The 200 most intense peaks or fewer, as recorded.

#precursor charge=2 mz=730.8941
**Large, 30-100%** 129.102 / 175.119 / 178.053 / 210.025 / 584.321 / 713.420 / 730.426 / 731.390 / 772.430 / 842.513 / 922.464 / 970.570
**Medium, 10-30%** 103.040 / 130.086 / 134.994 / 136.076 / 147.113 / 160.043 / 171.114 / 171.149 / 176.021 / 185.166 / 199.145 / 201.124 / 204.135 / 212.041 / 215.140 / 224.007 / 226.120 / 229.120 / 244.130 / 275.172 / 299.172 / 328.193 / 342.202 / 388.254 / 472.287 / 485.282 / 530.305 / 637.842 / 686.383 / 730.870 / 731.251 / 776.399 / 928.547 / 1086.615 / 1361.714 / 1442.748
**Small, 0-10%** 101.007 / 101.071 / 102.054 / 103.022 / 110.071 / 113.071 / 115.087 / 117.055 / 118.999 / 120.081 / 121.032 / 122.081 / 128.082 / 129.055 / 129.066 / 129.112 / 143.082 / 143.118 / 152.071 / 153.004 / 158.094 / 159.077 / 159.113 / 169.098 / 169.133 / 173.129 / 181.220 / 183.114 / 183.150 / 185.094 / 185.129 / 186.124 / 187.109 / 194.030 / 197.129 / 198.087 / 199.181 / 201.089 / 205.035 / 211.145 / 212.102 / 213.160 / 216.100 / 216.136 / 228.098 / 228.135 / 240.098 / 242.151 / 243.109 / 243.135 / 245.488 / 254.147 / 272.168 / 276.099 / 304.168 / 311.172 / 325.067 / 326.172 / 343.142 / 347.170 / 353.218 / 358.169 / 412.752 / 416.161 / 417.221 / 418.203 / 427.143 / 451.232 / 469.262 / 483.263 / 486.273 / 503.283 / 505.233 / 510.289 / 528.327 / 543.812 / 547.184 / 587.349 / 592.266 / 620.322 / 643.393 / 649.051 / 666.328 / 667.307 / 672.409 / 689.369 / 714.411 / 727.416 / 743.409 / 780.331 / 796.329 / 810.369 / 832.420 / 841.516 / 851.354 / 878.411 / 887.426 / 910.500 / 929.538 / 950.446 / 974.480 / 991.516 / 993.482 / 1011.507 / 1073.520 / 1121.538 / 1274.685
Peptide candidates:
- VSGMGTSKPLDLAGK: confident
Modified residues: none
Theoretical neutral mass: 1459.7705 Da
Precursor error: +2.2 ppm
Matched intensity: 20%
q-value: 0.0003
Protein match: Nucleoporin NUP170 (NUP170, P38181)
Stretches of unproven order: G5-T6, P9-L10
Assignments: y1 (147.113) | y2 (204.135) | y3 (275.172) | y4 (388.254) | y5 (503.283) | y7 (713.420) | y8 (841.516) | y9 (928.547) | y11 (1086.615) | y11++ (543.812) | y13 (1274.685) | y13++ (637.842) | y14 (1361.714) | b2 (187.109) | b3 (244.130) | b11 (1073.520) | y1-H2O (129.102) | y1-NH3 (130.086) | y2-H2O (186.124) | y8-NH3++ (412.752) | b2-H2O (169.098) | b3-H2O (226.120) | b13-H2O++ (620.322) | a2 (159.113) | a3 (216.136)

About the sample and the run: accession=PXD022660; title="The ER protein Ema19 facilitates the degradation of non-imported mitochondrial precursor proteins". The study's record names Chlamydomonas reinhardtii and Saccharomyces cerevisiae. The sample: material: cell lysate; medium: full medium with 2% glucose; extract: GFP-Trap co-immunoprecipitation, on-bead tryptic digest. Cleaved with trypsin. Instrument of acquisition: Q Exactive HF. Fragment m/z values are singly charged equivalents where a charge could be assigned, and as recorded otherwise.